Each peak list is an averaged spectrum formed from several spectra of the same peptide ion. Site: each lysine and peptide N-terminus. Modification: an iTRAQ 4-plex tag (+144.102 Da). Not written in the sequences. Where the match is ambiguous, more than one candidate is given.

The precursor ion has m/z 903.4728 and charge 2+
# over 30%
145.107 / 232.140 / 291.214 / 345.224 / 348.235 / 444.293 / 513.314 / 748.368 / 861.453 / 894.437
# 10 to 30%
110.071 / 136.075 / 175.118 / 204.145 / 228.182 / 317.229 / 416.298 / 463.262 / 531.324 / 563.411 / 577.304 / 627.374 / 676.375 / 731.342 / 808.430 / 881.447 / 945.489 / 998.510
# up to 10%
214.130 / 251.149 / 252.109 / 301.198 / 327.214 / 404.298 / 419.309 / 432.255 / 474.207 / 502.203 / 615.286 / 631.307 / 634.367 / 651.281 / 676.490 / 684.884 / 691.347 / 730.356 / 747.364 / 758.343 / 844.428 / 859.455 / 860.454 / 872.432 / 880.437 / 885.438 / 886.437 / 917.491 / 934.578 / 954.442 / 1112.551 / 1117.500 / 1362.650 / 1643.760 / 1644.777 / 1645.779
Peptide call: SIVSYNHLGNNDGK (prob. 0.99)
Elemental formula: C72[13C]6H124N22[15N]2O25 | Explained intensity: 70% | Cleavages seen: 13 of 13 | Protein: Inositol-3-phosphate synthase 1 (INO1, Q8I3Y8) | Residues: 352-365 | Taxon: Plasmodium falciparum | Order not fixed by the main ion series: none
Fragment assignments: imm. H = 110.07 | imm. Y = 136.08 | tag ion = 145.11 | a1 = 204.15 | b1 = 232.14 | int HL = 251.15 | int NH = 252.11 | y1 = 291.21 | a2 = 317.23 | b2-18 = 327.21 | b2 = 345.22 | y2 = 348.24 | a3 = 416.30 | b3 = 444.29 | y3 = 463.26 | int SYNH = 502.20 | b4-18 = 513.31 | b4 = 531.32 | y4 = 577.30 | b5-18 = 676.38 | y5 = 691.35 | y6-18 = 730.36 | y6 = 748.37 | b6 = 808.43 | y7-17 = 844.43 | y7 = 861.45 | a7 = 917.49 | b7 = 945.49 | y8 = 998.51 | y9 = 1112.55 | y11 = 1362.65

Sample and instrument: The biological source of the sample is Plasmodium falciparum. The data were collected using HCD fragmentation.